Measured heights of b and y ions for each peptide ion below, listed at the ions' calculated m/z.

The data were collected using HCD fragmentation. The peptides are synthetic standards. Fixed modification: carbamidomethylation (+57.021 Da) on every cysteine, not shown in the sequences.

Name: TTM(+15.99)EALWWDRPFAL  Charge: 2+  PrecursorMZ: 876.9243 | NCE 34
- 132.102 0.024 = y_1
- 203.103 0.050 = b_2
- 203.139 0.022 = y_2
- 350.138 0.063 = b_3
- 350.207 0.010 = y_3
- 447.260 0.109 = y_4
- 479.181 0.117 = b_4
- 550.218 0.131 = b_5
- 603.361 0.401 = y_5
- 663.302 0.044 = b_6
- 702.324 0.026 = b_11^2
- 718.388 0.279 = y_6
- 849.381 0.022 = b_7
- 904.468 0.770 = y_7
- 1090.547 1.000 = y_8
- 1203.631 0.563 = y_9
- 1274.668 0.298 = y_10
- 1306.589 0.027 = b_10
- 1403.711 0.208 = y_11
- 1550.710 0.024 = b_12
- 1550.746 0.024 = y_12

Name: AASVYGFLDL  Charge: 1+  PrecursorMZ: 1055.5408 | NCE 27
- 132.102 0.008 = y_1
- 143.081 0.019 = b_2
- 230.114 0.128 = b_3
- 247.129 0.093 = y_2
- 329.182 0.427 = b_4
- 360.213 0.206 = y_3
- 492.245 0.318 = b_5
- 507.281 0.187 = y_4
- 549.267 0.206 = b_6
- 564.303 0.260 = y_5
- 696.335 0.615 = b_7
- 727.366 1.000 = y_6
- 809.419 0.337 = b_8
- 826.435 0.127 = y_7
- 913.467 0.073 = y_8
- 924.446 0.453 = b_9

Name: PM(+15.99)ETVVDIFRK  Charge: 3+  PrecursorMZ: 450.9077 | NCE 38
- 147.113 0.069 = y_1
- 225.645 0.026 = y_3^2
- 245.095 0.593 = b_2
- 282.187 0.152 = y_4^2
- 303.214 0.123 = y_2
- 339.700 0.054 = y_5^2
- 374.138 0.715 = b_3
- 389.235 0.034 = y_6^2
- 438.769 0.007 = y_7^2
- 450.282 0.830 = y_3
- 475.186 0.739 = b_4
- 489.293 0.009 = y_8^2
- 563.366 0.625 = y_4
- 574.254 0.273 = b_5
- 673.323 0.017 = b_6
- 678.393 1.000 = y_5
- 777.462 0.266 = y_6
- 788.349 0.026 = b_7
- 876.530 0.042 = y_7
- 977.578 0.030 = y_8

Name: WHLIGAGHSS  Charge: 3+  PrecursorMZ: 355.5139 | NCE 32
- 106.050 0.058 = y_1
- 194.085 0.014 = y_4^2
- 229.603 0.052 = y_5^2
- 324.146 1.000 = b_2
- 330.141 0.134 = y_3
- 387.162 0.227 = y_4
- 437.230 0.725 = b_3
- 458.199 0.082 = y_5
- 515.221 0.227 = y_6
- 628.305 0.021 = y_7

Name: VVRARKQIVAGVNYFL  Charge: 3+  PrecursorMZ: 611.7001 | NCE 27
- 132.102 0.063 = y_1
- 279.170 0.209 = y_2
- 442.234 0.006 = y_3
- 525.848 0.007 = b_9^2
- 561.367 0.010 = b_10^2
- 589.878 0.048 = b_11^2
- 639.412 0.171 = b_12^2
- 696.433 1.000 = b_13^2
- 777.965 0.824 = b_14^2
- 851.499 0.109 = b_15^2
- 995.556 0.119 = y_9

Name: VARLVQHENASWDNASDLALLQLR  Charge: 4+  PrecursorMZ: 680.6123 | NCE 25
- 171.113 0.021 = b_2
- 175.119 0.104 = y_1
- 288.203 0.154 = y_2
- 321.719 0.060 = y_5^2
- 413.779 0.037 = y_7^2
- 416.262 0.424 = y_3
- 464.577 0.026 = b_12^3
- 467.267 0.034 = b_8^2
- 502.920 0.039 = b_13^3
- 524.288 0.045 = b_9^2
- 529.346 0.783 = y_4
- 540.934 0.076 = b_14^3
- 559.807 0.062 = b_10^2
- 564.613 0.384 = b_15^3
- 593.624 0.068 = b_16^3
- 603.323 0.197 = b_11^2
- 631.966 0.109 = b_17^3
- 642.430 0.806 = y_5
- 669.661 0.108 = b_18^3
- 693.340 0.121 = b_19^3
- 696.363 0.134 = b_12^2
- 713.467 0.757 = y_6
- 753.876 0.297 = b_13^2
- 810.898 0.502 = b_14^2
- 826.551 0.132 = y_7
- 846.416 0.258 = b_15^2
- 850.445 0.094 = y_22^3
- 889.932 0.088 = b_16^2
- 933.526 0.052 = b_8
- 941.578 0.166 = y_8
- 947.446 1.000 = b_17^2
- 1003.988 0.111 = b_18^2
- 1039.506 0.282 = b_19^2
- 1096.048 0.081 = b_20^2